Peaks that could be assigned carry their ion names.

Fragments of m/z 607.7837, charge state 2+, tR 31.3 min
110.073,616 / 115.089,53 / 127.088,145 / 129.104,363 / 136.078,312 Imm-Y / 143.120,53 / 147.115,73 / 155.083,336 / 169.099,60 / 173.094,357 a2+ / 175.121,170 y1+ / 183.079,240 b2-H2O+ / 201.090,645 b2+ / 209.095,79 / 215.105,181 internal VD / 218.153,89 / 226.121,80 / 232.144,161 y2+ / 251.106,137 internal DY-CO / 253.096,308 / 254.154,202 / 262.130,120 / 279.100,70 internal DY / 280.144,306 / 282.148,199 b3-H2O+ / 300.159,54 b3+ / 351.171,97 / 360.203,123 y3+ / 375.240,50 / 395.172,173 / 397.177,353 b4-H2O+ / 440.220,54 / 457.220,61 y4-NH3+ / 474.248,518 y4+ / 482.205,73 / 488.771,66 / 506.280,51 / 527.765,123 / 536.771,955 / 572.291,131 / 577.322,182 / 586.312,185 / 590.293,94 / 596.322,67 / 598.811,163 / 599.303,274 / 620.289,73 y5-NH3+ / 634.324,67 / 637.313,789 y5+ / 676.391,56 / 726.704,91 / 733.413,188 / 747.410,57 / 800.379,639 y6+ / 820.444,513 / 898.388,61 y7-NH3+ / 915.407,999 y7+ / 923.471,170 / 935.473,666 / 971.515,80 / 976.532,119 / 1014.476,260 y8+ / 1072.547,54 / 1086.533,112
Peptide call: EAVDYYNQGR
Certainty: near certain
Modified residues: none
Explained intensity: 45%
Cleavages seen: 8 of 9
Stretches of unproven order: E1-A2
Probable second peptide in the scan: AAHDSGVAMISR (2+), giving b3+ 280.144, y3+ 375.240, b4+ 395.172, b5+ 482.205, y4+ 506.280, y5+ 577.322, y6+ 676.391, y7+ 733.413, y8+ 820.444, y9+ 935.473

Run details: Sample conditions: material: bacterial cells; medium: meat simulation medium; time: exponential growth phase. The protease here was trypsin. Instrument used: Q Exactive HF-X. Fragmentation used: HCD.